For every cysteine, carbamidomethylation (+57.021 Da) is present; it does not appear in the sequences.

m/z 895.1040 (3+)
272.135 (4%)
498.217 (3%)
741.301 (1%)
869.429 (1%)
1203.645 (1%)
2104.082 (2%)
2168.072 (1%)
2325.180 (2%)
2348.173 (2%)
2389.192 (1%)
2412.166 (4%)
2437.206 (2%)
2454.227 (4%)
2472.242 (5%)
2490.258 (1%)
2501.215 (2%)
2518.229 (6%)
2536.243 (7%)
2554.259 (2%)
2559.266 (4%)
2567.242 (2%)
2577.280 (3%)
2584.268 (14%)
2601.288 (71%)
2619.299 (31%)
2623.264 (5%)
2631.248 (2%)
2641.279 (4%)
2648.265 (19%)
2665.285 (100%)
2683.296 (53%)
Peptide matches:
#1 RDRRIYANM(+15.99)FKKFAEQDAKEE with a sodium ion in place of a proton (+21.982 Da); the site is not settled, probability 40%
#2 something unlisted, probability 60%
Neutral mass: 2682.290 Da
Labelled peaks:
741.301	y6
2412.166	y19
272.135	b2
2536.243	b20
2348.173	y19-CH4SO
2389.192	b19-H2O
2472.242	b20-CH4SO
2518.229	b20-H2O
2683.296	p

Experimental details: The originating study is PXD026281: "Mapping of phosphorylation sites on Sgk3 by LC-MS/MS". Sample origin: Homo sapiens. Conditions of this sample: strain: HEK 293T cells (expression host); material: purified recombinant Sgk3 protein; extract: GluC digest. The enzyme used for digestion was Glu-C. The data come from Q Exactive. Charge deconvolution was applied to those fragments whose charge was readable.